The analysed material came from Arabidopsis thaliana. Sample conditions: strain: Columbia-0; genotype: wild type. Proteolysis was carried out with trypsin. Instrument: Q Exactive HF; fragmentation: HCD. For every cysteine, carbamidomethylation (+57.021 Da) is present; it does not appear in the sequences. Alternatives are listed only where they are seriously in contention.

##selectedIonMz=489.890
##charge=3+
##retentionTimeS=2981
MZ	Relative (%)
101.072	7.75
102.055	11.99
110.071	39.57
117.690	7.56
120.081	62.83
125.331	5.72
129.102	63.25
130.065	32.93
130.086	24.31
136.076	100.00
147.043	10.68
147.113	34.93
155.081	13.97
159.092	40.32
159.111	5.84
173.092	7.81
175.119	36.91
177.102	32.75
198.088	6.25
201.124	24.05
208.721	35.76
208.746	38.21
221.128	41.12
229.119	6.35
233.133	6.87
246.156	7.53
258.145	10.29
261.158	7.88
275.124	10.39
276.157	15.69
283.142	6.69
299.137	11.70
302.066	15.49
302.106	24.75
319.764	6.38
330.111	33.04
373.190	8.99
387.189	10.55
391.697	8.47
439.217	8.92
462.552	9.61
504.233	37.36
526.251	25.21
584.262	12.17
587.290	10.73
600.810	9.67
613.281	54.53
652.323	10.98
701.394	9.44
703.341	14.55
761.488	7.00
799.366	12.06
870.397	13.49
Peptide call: EAM[Oxidation]IHAWSSYEK (99%)
Mods: oxidation on M3
Molecular formula: C65H94N16O21S
Calculated monoisotopic mass: 1466.6500 Da
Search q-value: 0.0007
Species: Arabidopsis thaliana
Neutral mass: 1466.648 Da
Peak identities:
a1 102.055
Imm-H 110.071
y1-H2O 129.102
y1-NH3 130.086
Imm-Y 136.076
y1 147.113
Imm-W 159.092
a2 173.092
y2-H2O 258.145
y2 276.157
b3-H2O 330.111
y3 439.217
y8 2+ 504.233
y4 526.251
y5 613.281
y6 799.366
y7 870.397